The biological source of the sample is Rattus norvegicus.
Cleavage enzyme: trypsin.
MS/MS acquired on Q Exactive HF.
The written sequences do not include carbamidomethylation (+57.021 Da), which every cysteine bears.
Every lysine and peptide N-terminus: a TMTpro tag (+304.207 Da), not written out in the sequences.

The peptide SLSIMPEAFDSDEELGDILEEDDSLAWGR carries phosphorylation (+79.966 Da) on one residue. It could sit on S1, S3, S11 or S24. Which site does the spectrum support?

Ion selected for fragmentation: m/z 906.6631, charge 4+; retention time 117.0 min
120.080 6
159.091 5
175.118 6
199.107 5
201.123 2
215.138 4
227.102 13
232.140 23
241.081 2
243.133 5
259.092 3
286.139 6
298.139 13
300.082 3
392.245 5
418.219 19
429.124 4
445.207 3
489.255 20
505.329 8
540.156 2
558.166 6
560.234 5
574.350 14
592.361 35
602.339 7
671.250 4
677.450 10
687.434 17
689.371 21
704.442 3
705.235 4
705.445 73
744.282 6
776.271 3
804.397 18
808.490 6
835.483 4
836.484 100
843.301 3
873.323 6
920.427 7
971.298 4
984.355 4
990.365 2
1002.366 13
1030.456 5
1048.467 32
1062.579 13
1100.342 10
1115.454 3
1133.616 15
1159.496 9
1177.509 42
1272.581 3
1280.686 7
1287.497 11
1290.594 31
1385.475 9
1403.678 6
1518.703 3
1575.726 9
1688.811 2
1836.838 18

S11 is the modified position, so the peptide reads SLSIMPEAFDS(+79.97)DEELGDILEEDDSLAWGR. The observation of b3 at 592.361, b4 at 705.445 and b5 at 836.484 is consistent with S11 and inconsistent with S3. Supporting ion data: b3 at 592.361, b4 at 705.445 and b5 at 836.484. Fit: S11, not S1. Modification at S11 explains y9 at 1048.467, y10 at 1177.509 and y11 at 1290.594; modification at S24 does not.

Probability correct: 99%
Peak annotations: 120.08 immonium F | 159.09 immonium W | 175.12 y1 | 199.11 int. PE-CO | 201.12 int. LS | 215.14 int. EL-CO | 227.10 int. PE | 232.14 y2 | 241.08 int. EE-H2O | 243.13 int. EL | 259.09 int. EE | 286.14 int. LGD | 298.14 int. PEA | 392.25 b1 | 418.22 y3 | 445.21 int. PEAF | 489.26 y4 | 505.33 b2 | 560.23 int. PEAFD | 574.35 b3-H2O | 592.36 b3 | 602.34 y5 | 677.45 a4 | 687.43 b4-H2O | 689.37 y6 | 705.45 b4 | 804.40 y7 | 808.49 a5 | 836.48 b5 | 1030.46 y9-H2O | 1048.47 y9 | 1062.58 b7 | 1133.62 b8 | 1159.50 y10-H2O | 1177.51 y10 | 1272.58 y11-H2O | 1280.69 b9 | 1290.59 y11 | 1403.68 y12 | 1518.70 y13 | 1575.73 y14 | 1688.81 y15